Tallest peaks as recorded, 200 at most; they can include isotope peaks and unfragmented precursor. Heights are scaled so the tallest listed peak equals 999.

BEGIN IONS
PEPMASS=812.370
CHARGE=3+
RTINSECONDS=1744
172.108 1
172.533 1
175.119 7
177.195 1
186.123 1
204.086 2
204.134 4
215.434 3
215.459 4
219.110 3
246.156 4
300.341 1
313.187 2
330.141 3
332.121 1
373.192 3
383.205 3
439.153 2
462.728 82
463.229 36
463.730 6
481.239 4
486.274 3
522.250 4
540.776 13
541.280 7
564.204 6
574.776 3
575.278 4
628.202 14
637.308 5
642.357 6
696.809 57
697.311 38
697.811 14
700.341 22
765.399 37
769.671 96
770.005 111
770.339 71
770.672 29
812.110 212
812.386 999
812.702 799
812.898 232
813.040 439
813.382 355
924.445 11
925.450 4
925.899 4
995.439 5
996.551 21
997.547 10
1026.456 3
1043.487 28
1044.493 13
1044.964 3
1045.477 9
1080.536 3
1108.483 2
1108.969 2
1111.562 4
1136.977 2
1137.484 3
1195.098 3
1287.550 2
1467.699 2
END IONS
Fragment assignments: 204.134 y2 +GK | 481.239 y5 +GGY | 765.399 y8 +AGR | 383.205 y8^2 | 1043.487 y10 +YD | 522.250 y10^2 | 1287.550 y12 +ED | 925.899 y16^2 | 330.141 b4 | 700.341 b7 +VRD | 574.776 b10^2 +EYR | 696.809 b12^2 +ED | 186.123 y2-18 | 1026.456 y10-17 | 995.439 y17-17^2 | 1044.964 y18-17^2 | 575.278 b10^2 iso1 | 697.311 b12^2 iso1 | 697.811 b12^2 iso2 | 1044.493 y10 iso1
Assignment: SGGQVRDEYREDYDAGRGGYGK - good, 90%
Chemical formula: C101H151N33O38
Intensity explained: 6%
Bond coverage: 8 of 21
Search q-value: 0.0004
Source protein: Nuclear cap-binding protein subunit 2 (Ncbp2, Q9CQ49)
Neutral mass: 2434.088 Da

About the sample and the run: This one is from Mus musculus. Recorded for this sample: material: nuclear extract; extract: GFP-trap immunoprecipitate. The protease used was trypsin. MS instrument: Q Exactive HF-X | fragmentation: HCD.